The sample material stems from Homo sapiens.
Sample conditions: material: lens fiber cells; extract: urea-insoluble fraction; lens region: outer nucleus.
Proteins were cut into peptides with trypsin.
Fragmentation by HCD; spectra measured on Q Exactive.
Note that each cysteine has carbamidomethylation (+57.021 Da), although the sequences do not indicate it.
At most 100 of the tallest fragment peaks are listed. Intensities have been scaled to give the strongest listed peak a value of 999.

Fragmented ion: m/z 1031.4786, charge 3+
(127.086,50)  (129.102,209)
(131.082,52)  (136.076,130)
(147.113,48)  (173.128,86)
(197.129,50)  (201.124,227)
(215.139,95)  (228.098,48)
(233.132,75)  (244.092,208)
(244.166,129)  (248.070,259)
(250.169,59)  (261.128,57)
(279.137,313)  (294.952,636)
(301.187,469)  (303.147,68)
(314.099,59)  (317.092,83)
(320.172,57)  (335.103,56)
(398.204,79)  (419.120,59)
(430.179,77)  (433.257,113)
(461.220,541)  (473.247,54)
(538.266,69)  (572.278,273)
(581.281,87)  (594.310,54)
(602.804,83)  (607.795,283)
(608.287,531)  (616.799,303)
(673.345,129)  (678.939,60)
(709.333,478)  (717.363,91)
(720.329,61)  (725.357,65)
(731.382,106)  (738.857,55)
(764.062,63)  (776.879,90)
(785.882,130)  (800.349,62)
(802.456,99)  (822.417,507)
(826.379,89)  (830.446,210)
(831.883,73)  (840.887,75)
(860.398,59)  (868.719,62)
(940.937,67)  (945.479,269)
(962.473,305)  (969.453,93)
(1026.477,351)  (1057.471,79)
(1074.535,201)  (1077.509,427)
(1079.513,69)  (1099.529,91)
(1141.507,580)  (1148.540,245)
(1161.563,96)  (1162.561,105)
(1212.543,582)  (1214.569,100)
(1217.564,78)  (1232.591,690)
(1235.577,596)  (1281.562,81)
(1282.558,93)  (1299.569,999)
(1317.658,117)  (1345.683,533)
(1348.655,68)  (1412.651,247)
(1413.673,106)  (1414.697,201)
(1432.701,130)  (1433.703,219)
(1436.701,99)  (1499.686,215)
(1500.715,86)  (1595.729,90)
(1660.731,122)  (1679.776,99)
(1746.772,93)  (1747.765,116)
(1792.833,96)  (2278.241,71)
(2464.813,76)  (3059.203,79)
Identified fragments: 129.10 is y1-H2O, 136.08 is Y immonium, 147.11 is y1, 173.13 is LS-CO internal, 197.13 is LT-H2O internal, 201.12 is LS internal, 215.14 is LT internal, 233.13 is M(ox)L-CO internal, 244.09 is ADG internal, 244.17 is y2, 248.07 is SC internal, 261.13 is M(ox)L internal, 301.19 is y3, 303.15 is b2-NH3, 317.09 is SCS-H2O internal, 320.17 is b2, 335.10 is SCS internal, 398.20 is PSNV internal, 433.26 is b3, 461.22 is y4, 473.25 is b8(2+), 572.28 is b10-H2O(2+), 581.28 is b10(2+), 607.80 is b11-H2O(2+), 608.29 is y5, 616.80 is b11(2+), 673.35 is b12(2+), 709.33 is y6, 731.38 is b6, 802.46 is a7, 822.42 is y7, 830.45 is b7, 831.88 is b15-NH3(2+), 945.48 is b8, 962.47 is y9-CH4SO, 969.45 is y8, 1026.48 is y9, 1074.54 is b9, 1077.51 is y10-CH4SO, 1141.51 is y10, 1148.54 is y11-CH4SO, 1161.56 is b10, 1162.56 is b10 isotope, 1212.54 is y11, 1214.57 is b11-H2O, 1232.59 is b11, 1235.58 is y12-CH4SO, 1281.56 is y24(2+), 1282.56 is y12-NH3, 1299.57 is y12, 1345.68 is b12, 1348.66 is y13-CH4SO, 1412.65 is y13, 1414.70 is b13-H2O, 1432.70 is b13, 1433.70 is b13 isotope, 1499.69 is y14, 1595.73 is y15-CH4SO, 1679.78 is b15, 1746.77 is y16, 1747.77 is y16 isotope, 1792.83 is b16
Candidates, best first:
#1 YRLPSNVDQ(deam)SALSCSLSADGM(ox)LTFCGPK with an M+1 precursor (fairly high, 90%)
Chemical formula: C130H207N35O46S3
Calculated monoisotopic mass: 3090.4097 Da
Share of listed intensity explained: 79%
Protein's organism: Homo sapiens
Order not shown by the fragments: Y1-R2, S5-N6